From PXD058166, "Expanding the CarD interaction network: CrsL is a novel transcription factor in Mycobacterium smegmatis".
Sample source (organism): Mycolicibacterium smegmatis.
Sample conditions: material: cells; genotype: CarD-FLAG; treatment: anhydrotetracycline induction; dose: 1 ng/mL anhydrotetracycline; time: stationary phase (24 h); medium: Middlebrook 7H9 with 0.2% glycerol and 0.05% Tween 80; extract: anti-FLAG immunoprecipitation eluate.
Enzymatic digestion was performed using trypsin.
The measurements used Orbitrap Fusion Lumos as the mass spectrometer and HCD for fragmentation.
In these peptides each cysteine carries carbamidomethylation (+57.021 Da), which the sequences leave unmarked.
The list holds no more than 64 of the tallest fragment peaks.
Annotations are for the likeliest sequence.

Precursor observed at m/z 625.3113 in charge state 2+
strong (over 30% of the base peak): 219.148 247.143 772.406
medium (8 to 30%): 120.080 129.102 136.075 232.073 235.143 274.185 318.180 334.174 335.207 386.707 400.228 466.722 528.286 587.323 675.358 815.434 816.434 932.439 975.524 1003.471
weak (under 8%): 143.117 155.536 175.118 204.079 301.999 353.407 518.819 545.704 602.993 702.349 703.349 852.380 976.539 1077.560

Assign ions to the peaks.
y1 = 175.118; y4 = 400.228; y6 = 528.286; y7 = 675.358; y8 = 772.406; y8++ = 386.707; y9 = 932.439; y9++ = 466.722; y10 = 1003.471; b2 = 247.143; b3 = 318.180; a2 = 219.148; AC-CO internal = 204.079; AC internal = 232.073; Imm-F = 120.080

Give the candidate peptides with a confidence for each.
#1 FVACPFGAPGAR (near certain)
Another precursor seems to contribute: AVYVLDGQNLR/2 at m/z 624.34, with b3 = 334.174; y5 = 587.323; y6 = 702.349; y7 = 815.434; y9 = 1077.560